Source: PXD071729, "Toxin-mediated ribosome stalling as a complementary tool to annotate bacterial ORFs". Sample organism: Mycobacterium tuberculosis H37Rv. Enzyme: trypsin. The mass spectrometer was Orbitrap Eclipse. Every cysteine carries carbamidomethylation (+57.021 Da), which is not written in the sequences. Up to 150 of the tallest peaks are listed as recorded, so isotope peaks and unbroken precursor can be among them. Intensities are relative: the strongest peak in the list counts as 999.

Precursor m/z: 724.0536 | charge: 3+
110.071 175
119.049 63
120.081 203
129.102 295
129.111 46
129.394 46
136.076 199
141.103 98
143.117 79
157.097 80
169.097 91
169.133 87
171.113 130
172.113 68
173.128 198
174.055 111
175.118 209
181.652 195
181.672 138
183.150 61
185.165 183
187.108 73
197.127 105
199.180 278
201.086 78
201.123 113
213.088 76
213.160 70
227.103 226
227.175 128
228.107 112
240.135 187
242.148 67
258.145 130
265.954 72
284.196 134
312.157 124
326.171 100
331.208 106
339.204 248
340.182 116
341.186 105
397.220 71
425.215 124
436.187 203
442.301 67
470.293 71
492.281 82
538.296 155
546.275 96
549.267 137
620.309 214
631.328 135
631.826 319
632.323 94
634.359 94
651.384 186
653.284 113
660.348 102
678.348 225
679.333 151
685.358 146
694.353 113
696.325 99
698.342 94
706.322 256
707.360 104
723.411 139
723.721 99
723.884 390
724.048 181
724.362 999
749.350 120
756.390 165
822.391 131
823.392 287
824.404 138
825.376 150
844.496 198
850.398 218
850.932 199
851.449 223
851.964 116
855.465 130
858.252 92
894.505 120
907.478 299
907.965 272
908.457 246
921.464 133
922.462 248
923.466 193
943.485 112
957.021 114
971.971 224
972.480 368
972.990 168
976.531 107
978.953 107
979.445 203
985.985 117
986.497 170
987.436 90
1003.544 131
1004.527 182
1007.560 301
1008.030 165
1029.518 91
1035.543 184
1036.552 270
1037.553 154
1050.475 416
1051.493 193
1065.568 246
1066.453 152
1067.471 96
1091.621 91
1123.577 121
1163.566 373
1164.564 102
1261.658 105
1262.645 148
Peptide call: GVTVLLSSHILAETEALCEK (prob. 99%)
Modifications: only the fixed ones
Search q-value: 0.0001
From protein: Multidrug efflux system ATP-binding protein Rv1218c (Rv1218c, O86311)
Residues: 185-204
Organism: Mycobacterium tuberculosis
Measured neutral mass: 2169.139 Da
Marked peaks: H immonium at 110.07, a2 at 129.10, b2 at 157.10, b3-H2O at 240.14, b3 at 258.15, b4-H2O at 339.20, int. LSSH at 425.22, y3 at 436.19, a5 at 442.30, b5 at 470.29, y4 at 549.27, y5 at 620.31, y12-H2O(2+) at 698.34, y12(2+) at 707.36, p(3+) at 724.05, y6 at 749.35, y7 at 850.40, y15(2+) at 850.93, b9 at 894.51, y16(2+) at 907.48, y17(2+) at 957.02, y8 at 979.45, y9 at 1050.48, y10 at 1163.57, y10 13C at 1164.56
Probable co-eluting peptide: LLGAGITSDAFHMVAPAADGVR [z=3] - y1 at 175.12, b2 at 227.18, b3 at 284.20, y3 at 331.21, y9 at 855.47, y11 at 1123.58